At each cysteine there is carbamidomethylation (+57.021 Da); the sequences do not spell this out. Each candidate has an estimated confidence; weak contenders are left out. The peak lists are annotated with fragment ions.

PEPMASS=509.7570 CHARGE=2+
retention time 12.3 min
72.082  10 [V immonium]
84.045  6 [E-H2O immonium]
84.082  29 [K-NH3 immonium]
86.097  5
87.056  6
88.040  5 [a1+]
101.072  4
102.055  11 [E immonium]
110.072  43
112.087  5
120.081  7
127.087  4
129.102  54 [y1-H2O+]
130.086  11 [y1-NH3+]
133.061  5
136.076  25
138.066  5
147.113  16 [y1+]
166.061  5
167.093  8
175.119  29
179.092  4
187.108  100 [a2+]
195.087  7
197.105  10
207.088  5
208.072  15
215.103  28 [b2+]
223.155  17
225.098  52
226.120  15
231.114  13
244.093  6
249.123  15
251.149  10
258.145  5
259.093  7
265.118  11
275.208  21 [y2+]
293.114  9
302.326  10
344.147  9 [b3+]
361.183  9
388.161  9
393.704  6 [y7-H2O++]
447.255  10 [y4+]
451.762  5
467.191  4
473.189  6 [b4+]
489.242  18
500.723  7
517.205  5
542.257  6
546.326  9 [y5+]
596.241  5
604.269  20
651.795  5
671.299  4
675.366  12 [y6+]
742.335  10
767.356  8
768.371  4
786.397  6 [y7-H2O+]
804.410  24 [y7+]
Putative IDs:
1) DVEEVGDKK - very high
Modifications: none; Mass error: +1.6 ppm; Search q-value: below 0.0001; Measured neutral mass: 1017.499 Da
Likely co-fragmented peptide: SHYEYNKDQADR, 3+, precursor 509.23. Ions: y1+ 175.119, b2+ 225.098, y3+ 361.183, b3+ 388.161, y4+ 489.242, b4+ 517.205, y5+ 604.269

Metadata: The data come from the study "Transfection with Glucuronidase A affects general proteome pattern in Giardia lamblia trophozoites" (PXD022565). Sample organism: Giardia duodenalis assemblage B. Sample details: strain: WBC6; material: trophozoites; genotype: wild type (untransfected); medium: modified TYI-S-33. The peptides come from proteins digested with trypsin. MS2 spectra: HCD, acquired on Q Exactive HF.